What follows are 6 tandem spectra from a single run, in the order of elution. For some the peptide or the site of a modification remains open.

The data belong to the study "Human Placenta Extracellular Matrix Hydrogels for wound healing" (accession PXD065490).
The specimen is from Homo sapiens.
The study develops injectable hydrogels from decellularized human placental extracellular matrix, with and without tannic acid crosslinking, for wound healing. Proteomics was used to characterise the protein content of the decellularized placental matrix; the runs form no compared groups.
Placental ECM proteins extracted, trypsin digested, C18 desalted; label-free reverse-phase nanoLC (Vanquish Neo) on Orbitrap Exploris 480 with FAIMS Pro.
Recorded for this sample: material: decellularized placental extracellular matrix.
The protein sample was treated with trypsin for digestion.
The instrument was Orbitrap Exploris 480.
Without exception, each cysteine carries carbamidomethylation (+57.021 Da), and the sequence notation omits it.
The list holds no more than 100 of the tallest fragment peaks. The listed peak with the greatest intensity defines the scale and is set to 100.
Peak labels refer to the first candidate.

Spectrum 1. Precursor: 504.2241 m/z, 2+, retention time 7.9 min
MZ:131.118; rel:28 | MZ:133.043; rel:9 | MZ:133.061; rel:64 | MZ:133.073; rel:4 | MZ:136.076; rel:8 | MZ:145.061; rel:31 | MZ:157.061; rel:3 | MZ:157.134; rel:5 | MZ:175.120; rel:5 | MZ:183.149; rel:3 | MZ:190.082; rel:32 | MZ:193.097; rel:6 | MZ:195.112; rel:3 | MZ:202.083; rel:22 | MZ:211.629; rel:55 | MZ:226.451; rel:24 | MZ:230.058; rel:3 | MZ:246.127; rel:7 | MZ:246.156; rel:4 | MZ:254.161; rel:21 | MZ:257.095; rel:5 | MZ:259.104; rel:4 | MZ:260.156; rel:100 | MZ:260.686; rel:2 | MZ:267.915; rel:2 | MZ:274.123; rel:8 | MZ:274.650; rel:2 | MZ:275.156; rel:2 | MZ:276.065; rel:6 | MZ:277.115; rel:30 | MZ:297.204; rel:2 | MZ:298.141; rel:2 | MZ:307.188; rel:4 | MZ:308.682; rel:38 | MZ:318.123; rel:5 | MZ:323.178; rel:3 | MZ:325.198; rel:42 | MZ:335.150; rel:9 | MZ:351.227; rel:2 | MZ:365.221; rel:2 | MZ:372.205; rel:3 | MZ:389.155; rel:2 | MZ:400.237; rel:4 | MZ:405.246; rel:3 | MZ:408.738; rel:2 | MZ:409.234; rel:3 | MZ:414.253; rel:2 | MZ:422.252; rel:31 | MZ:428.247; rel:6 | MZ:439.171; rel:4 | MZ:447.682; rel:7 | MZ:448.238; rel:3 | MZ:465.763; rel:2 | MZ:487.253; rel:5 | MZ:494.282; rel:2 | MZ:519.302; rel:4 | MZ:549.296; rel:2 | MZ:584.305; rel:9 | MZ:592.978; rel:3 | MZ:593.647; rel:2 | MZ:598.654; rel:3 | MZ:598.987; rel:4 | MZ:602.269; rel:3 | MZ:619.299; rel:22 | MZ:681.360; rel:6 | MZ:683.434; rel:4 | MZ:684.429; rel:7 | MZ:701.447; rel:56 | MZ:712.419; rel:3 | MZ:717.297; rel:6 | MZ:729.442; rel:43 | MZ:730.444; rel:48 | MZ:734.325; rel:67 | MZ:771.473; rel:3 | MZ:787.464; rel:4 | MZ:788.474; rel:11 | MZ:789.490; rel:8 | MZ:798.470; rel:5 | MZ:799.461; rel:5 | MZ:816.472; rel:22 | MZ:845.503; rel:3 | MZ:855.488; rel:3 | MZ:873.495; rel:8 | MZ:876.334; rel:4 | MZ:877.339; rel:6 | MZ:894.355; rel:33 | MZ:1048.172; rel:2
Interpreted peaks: y1 175.120; y2 335.150; y3 448.238; y5 619.299; y6 734.325; y7 894.355; y7²⁺ 447.682; b2 274.123; b3 389.155; y2-NH3 318.123; y5-NH3 602.269; y6-NH3 717.297; y7-NH3 877.339; y7-NH3²⁺ 439.171; a2 246.127; Imm-C(cam) 133.043
Candidate sequences:
1. LCDNGLCR (99%)
PTMs: only the fixed ones
Chemical formula: C38H66N14O14S2
Calculated monoisotopic mass: 1006.4324 Da
Bond coverage: 6 of 7
Measured neutral mass: 1006.434 Da
Termini: one end was not made by the enzyme

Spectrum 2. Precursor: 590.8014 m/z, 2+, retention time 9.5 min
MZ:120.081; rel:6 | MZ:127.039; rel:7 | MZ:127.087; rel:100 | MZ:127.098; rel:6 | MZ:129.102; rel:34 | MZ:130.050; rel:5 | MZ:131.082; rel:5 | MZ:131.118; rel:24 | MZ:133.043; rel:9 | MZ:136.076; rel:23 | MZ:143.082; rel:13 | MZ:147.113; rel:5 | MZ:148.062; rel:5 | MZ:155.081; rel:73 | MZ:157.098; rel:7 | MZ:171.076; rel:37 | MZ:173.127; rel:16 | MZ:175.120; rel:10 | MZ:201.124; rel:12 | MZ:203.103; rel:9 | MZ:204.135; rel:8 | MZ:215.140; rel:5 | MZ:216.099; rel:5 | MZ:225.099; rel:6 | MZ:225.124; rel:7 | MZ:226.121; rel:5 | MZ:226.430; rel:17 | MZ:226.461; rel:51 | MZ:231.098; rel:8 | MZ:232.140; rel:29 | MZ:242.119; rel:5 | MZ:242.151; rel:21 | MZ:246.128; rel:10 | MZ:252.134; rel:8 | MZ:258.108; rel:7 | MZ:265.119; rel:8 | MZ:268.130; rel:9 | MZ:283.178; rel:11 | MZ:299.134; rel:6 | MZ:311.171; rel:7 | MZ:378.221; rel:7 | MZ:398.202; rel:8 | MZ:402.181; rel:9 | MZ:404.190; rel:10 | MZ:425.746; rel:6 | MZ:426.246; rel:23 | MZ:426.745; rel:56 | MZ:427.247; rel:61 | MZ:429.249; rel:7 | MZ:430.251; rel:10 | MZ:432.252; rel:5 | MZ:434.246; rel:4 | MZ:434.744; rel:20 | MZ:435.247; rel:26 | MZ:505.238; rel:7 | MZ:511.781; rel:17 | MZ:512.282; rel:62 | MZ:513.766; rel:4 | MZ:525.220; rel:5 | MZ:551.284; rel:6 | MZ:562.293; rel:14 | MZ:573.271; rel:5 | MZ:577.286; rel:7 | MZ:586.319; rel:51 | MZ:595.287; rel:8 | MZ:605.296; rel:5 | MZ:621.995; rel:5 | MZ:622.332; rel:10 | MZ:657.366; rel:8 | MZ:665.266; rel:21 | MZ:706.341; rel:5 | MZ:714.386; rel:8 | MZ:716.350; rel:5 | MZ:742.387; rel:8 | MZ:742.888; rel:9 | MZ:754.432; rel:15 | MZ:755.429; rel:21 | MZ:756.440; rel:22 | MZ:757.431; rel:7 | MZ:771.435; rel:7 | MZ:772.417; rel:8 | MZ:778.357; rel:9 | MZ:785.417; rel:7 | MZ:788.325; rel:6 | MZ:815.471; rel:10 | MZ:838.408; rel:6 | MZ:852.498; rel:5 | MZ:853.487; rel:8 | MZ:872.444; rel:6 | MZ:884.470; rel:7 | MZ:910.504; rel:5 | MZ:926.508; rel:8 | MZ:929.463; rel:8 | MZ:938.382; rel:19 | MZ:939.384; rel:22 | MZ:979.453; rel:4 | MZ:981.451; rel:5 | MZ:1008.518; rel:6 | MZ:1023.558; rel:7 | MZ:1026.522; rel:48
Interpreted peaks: y4 432.252; y6 586.319; y7 657.366; y8 714.386; y9 785.417; y10 872.444; y11 929.463; y12 1026.522; y12²⁺ 513.766; y13²⁺ 562.293; b2 155.081; b3 252.134; b8 595.287; y12-H2O 1008.518; a2 127.087; internal GSA 216.099; internal GAP 226.121; internal PGK 283.178; internal PGKD 398.202
Candidate sequences:
1. GPPGSAGAPGKDGL (99%)
PTMs: none
Chemical formula: C50H81N15O18
Calculated monoisotopic mass: 1179.5884 Da
Bond coverage: 9 of 13
Measured neutral mass: 1179.588 Da
Termini: one end was not made by the enzyme

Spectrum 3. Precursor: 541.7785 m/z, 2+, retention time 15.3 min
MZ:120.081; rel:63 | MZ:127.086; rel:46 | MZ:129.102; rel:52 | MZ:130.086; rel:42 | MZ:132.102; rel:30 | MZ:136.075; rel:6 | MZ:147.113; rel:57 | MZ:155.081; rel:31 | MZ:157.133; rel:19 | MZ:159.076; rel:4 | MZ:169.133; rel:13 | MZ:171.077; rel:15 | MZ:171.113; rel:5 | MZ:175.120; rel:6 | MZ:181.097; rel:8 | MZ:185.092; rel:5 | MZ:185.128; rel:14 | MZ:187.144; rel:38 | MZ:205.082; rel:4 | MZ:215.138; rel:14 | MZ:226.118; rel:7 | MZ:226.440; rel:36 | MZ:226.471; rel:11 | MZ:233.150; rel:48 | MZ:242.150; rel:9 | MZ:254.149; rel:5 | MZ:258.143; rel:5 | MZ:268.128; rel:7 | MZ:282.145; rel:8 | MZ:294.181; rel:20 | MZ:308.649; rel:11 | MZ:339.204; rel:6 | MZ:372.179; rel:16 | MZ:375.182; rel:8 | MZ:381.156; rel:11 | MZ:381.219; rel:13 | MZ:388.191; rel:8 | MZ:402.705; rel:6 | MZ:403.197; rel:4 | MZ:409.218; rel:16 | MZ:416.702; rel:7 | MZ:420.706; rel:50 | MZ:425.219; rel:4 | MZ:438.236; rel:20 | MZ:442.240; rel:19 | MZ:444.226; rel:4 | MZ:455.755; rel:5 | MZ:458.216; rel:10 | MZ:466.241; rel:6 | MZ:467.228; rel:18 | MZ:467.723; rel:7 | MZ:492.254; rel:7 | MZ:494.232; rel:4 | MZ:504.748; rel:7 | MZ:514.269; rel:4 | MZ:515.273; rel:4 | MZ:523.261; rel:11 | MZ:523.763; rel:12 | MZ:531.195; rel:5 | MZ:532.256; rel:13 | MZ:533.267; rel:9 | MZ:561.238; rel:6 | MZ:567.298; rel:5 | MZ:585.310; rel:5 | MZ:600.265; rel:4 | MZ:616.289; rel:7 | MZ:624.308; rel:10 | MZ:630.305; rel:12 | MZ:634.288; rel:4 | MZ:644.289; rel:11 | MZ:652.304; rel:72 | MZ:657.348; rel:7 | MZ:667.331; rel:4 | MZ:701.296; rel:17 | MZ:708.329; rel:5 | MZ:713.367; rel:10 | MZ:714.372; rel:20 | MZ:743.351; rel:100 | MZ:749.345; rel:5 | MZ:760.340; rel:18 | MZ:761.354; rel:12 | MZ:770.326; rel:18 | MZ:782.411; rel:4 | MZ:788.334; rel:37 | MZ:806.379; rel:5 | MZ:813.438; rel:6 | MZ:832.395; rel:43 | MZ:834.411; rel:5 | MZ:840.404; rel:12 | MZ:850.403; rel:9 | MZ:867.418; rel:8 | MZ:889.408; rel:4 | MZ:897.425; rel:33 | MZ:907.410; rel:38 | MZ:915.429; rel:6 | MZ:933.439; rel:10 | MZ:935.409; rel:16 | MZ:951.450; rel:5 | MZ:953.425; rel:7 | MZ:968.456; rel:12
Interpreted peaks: y1 132.102; y2 233.150; b2 159.076; b4 409.218; b5 466.241; b6 523.261; b7 652.304; b8²⁺ 375.182; b9 850.403; b10 951.450; y2-H2O 215.138; b3-H2O 254.149; b7-H2O 634.288; b9-H2O 832.395; b9-H2O²⁺ 416.702; b10-H2O 933.439; b10-H2O²⁺ 467.228; a7 624.308; precursor-NH3²⁺ 533.267
Candidate sequences:
1. ASLHGGEPTTI (99%)
PTMs: none
Chemical formula: C46H75N13O17
Calculated monoisotopic mass: 1081.5404 Da
Bond coverage: 8 of 10
Measured neutral mass: 1081.542 Da
Termini: one end was not made by the enzyme

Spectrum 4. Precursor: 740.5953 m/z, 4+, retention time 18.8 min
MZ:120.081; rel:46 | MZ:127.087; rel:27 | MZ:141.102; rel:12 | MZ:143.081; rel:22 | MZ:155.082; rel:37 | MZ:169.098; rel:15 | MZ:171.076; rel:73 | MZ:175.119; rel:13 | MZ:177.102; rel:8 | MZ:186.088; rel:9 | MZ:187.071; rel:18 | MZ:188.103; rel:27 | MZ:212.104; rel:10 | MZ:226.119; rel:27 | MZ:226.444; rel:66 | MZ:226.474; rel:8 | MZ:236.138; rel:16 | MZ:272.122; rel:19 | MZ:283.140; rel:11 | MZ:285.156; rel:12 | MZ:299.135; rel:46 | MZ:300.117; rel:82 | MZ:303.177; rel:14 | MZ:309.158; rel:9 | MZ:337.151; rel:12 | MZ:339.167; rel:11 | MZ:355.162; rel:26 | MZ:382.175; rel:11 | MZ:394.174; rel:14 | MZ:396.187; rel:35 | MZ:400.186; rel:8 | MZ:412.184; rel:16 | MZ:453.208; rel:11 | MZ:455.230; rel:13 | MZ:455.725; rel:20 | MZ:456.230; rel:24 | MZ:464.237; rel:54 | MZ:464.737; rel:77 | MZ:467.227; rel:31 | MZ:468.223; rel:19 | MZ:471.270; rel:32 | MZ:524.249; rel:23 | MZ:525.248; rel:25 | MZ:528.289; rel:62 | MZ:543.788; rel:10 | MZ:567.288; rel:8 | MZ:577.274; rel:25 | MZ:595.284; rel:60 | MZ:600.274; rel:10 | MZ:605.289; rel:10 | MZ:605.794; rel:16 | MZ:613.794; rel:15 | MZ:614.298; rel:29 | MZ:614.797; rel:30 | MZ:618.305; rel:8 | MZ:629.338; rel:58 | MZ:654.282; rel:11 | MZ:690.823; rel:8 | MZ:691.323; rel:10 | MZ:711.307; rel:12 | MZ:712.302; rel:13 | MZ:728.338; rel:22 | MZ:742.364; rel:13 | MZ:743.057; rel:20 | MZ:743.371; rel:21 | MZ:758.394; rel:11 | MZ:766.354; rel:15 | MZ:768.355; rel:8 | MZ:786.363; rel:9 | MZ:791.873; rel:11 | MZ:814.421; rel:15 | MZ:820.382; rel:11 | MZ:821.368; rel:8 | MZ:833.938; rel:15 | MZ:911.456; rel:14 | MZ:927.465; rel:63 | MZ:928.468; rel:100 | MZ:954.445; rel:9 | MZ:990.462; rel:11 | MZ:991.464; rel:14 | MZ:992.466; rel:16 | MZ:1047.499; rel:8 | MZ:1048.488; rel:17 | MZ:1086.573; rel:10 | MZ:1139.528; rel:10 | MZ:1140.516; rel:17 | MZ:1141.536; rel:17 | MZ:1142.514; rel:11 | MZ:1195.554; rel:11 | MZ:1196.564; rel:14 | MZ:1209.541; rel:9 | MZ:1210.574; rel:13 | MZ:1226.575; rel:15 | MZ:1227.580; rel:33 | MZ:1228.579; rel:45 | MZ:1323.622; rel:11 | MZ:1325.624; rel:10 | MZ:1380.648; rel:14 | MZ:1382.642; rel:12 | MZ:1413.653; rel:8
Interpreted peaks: y1 175.119; y3 303.177; y5 471.270; y5²⁺ 236.138; y6 528.289; y7 629.338; y9 814.421; y10 927.465; y10²⁺ 464.237; y13 1226.575; y13²⁺ 613.794; b2 155.082; b5 396.187; b6 467.227; b7 524.249; b8 595.284; b12 990.462; b13 1047.499; y10-H2O²⁺ 455.230; y10-NH3²⁺ 455.725; y13-NH3 1209.541; b8-H2O 577.274; a2 127.087; a8 567.288; internal GPA 226.119; internal GPQ 283.140; internal P(ox)GQ 299.135; internal GEP(ox) 300.117; internal PP(ox)GA 339.167; internal PAGE 355.162; internal P(ox)GQT 400.186; internal P(ox)GPQG 453.208; internal P(ox)GPQGF 600.274; Imm-F 120.081
Candidate sequences:
1. GPP(ox)GAAGAP(ox)GPQGFQGPAGEP(ox)GEP(ox)GQTGPAGAR (35%)
2. other (65%)
Measured neutral mass: 2958.352 Da

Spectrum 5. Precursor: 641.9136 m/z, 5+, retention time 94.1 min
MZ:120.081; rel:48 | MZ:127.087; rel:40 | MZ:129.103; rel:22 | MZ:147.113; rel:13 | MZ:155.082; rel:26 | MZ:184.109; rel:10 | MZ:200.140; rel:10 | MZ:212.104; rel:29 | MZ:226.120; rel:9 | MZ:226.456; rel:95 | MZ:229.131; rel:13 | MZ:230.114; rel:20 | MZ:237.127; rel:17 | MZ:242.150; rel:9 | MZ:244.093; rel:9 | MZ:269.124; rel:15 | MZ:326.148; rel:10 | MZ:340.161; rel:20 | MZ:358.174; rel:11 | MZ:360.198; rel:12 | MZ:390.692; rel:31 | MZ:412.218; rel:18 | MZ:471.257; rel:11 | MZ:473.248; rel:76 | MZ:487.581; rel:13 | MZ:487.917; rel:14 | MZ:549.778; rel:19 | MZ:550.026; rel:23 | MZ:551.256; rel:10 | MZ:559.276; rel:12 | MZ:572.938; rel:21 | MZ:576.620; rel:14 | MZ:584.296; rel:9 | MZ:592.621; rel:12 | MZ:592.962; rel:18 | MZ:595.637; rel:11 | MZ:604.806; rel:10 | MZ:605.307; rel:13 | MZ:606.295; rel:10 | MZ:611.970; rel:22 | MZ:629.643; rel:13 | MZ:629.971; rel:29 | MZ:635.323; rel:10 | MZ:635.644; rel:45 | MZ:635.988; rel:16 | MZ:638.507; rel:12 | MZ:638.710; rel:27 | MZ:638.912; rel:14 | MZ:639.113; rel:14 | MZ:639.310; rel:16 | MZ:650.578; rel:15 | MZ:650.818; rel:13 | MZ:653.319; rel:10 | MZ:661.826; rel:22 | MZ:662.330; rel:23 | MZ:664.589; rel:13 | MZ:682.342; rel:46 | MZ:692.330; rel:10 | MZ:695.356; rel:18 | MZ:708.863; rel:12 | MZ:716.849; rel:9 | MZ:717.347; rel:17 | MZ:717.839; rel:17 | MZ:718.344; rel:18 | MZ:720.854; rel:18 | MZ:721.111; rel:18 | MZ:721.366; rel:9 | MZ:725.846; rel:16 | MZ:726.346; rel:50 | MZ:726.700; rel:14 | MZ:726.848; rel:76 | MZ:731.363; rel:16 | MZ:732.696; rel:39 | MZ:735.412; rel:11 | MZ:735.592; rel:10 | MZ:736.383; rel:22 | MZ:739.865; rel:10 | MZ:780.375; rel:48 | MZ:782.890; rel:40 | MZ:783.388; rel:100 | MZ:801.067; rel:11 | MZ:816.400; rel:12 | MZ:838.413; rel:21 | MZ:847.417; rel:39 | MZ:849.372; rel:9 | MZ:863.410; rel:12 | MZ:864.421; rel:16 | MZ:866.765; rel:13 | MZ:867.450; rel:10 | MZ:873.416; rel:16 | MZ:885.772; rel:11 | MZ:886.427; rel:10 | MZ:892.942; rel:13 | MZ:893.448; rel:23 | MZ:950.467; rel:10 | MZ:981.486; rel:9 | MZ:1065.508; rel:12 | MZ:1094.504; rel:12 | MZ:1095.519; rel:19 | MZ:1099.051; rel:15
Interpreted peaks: y3 360.198; y4 473.248; y4²⁺ 237.127; y7 780.375; y7²⁺ 390.692; y8 893.448; y9 950.467; y10 1065.508; y13²⁺ 682.342; y14³⁺ 487.581; y17²⁺ 864.421; y17³⁺ 576.620; y18²⁺ 892.942; y18³⁺ 595.637; y22³⁺ 732.696; y26³⁺ 866.765; y27³⁺ 885.772; b2 155.082; b3 269.124; b4 326.148; b6 551.256; b10 863.410; b16²⁺ 739.865; b19²⁺ 873.416; a2 127.087; precursor-NH3⁵⁺ 638.507; internal GPQG 340.161; internal GKDG 358.174; internal P(ox)GP(ox)K 412.218; Imm-F 120.081; y14³⁺ 13C 487.917; precursor-NH3⁵⁺ 13C 638.710; precursor-NH3⁵⁺ 13C2 638.912; precursor-NH3⁵⁺ 13C3 639.113
Candidate sequences:
1. GPNGPQGPTGFP(ox)GP(ox)KGPP(ox)GPP(ox)GKDGLP(ox)GHP(ox)GQR (65%)
2. other (35%)
Measured neutral mass: 3204.532 Da

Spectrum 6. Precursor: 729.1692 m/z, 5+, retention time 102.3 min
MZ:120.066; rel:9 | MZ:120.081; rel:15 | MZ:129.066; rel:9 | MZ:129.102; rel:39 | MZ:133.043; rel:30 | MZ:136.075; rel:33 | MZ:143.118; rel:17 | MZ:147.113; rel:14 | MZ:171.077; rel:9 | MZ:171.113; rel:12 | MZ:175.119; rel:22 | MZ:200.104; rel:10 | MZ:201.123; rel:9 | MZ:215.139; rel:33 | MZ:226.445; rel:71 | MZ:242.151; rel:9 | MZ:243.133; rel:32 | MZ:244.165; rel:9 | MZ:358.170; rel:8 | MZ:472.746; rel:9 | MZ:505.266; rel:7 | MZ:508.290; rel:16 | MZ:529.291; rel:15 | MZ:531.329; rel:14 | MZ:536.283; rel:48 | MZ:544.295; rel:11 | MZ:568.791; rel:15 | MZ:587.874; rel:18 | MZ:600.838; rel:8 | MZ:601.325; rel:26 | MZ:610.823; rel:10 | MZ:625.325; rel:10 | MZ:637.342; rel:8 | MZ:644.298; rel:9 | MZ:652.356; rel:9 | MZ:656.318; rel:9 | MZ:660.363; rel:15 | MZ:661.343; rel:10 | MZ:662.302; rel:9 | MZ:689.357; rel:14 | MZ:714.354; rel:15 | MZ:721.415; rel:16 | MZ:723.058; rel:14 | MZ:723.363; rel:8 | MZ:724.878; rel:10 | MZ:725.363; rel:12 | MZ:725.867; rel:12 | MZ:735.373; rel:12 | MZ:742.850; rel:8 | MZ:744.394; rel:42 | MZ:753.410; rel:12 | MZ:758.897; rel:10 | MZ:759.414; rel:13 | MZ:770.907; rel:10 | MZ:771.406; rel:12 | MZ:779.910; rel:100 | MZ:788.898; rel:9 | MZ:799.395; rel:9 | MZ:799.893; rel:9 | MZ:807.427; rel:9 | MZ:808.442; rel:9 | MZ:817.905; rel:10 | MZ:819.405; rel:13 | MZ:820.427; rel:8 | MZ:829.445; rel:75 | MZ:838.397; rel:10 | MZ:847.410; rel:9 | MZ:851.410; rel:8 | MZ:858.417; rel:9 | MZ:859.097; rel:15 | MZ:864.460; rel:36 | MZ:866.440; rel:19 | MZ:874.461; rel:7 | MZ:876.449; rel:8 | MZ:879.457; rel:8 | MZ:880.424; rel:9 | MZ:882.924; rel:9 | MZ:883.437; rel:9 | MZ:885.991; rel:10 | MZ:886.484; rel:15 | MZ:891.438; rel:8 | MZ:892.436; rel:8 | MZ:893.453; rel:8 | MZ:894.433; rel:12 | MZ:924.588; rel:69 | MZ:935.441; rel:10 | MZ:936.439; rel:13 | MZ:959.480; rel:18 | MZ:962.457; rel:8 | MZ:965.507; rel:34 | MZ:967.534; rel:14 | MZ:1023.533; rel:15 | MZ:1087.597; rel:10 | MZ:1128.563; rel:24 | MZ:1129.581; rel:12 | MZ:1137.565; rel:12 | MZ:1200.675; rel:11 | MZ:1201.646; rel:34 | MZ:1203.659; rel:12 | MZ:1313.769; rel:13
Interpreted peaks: y1 175.119; y4 652.356; y5 753.410; y7 967.534; y9 1201.646; y9²⁺ 601.325; y12²⁺ 744.394; y13²⁺ 779.910; y14²⁺ 829.445; y15²⁺ 885.991; b2 243.133; b7 662.302; b15²⁺ 742.850; b16²⁺ 799.395; b18²⁺ 936.439; b26³⁺ 892.436; y8-NH3²⁺ 544.295; y12-H2O²⁺ 735.373; y13-H2O²⁺ 770.907; y13-NH3²⁺ 771.406; y14-H2O²⁺ 820.427; y19-NH3²⁺ 1128.563; b7-H2O 644.298; b17-H2O²⁺ 847.410; a2 215.139; internal ASQA 358.170; Imm-C(cam) 133.043; Imm-Y 136.075; b16²⁺ 13C 799.893
Candidate sequences:
1. IESSSASLAN(deam)GHTLDLNCLVASQAPHTITWYKR (40%)
2. IESSSASLANGHTLDLNCLVASQAPHTITWYKR as its M+1 isotope (25%)
3. IESSSASLANGHTLDLN(deam)CLVASQAPHTITWYKR (20%)
4. other (15%)
Measured neutral mass: 3640.810 Da